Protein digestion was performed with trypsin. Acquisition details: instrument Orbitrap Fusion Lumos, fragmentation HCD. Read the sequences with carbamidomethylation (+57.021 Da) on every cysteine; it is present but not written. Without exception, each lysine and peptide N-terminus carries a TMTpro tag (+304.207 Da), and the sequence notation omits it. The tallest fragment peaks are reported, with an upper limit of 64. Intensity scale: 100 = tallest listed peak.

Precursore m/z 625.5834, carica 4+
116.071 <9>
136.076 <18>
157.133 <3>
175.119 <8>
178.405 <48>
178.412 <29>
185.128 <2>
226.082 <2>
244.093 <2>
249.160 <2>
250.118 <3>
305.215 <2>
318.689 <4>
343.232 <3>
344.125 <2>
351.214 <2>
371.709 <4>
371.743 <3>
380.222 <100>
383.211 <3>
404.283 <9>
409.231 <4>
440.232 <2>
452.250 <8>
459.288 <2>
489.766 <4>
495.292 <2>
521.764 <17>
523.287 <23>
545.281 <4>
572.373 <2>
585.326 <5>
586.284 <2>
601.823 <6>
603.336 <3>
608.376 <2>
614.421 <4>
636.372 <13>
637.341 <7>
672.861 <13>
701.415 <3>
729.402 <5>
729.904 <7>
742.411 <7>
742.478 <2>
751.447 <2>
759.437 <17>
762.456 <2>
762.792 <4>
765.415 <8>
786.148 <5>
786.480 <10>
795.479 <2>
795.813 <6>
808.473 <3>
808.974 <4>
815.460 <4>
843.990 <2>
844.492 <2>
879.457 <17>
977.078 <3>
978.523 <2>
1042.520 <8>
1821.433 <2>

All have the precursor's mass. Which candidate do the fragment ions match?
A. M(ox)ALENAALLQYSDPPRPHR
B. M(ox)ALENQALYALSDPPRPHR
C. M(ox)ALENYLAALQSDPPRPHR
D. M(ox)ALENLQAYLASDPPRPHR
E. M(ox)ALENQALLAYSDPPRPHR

Select C (M(ox)ALENYLAALQSDPPRPHR).

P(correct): 99%
Assigned peaks: Y immonium (136.076), AL-CO internal (157.133), y1 (175.119), AL internal (185.128), EN-H2O internal (226.082), EN internal (244.093), tag ion (305.215), PPR internal (351.214), y6-NH3 2+ (371.709), y6 2+ (380.222), y3 (409.231), b1 (452.250), b2-CH4SO (459.288), a2 (495.292), b2 (523.287), y9 2+ (545.281), b3-CH4SO (572.373), PPRPH internal (585.326), y10 2+ (601.823), a3 (608.376), b3 (636.372), y11 2+ (637.341), y12 2+ (672.861), b4-CH4SO (701.415), y13 2+ (729.402), y13 2+ M+1 (729.904), y6-NH3 (742.411), y6 (759.437), b4 (765.415), b5-CH4SO (815.460), b5 (879.457), b6-CH4SO (978.523), b6 (1042.520)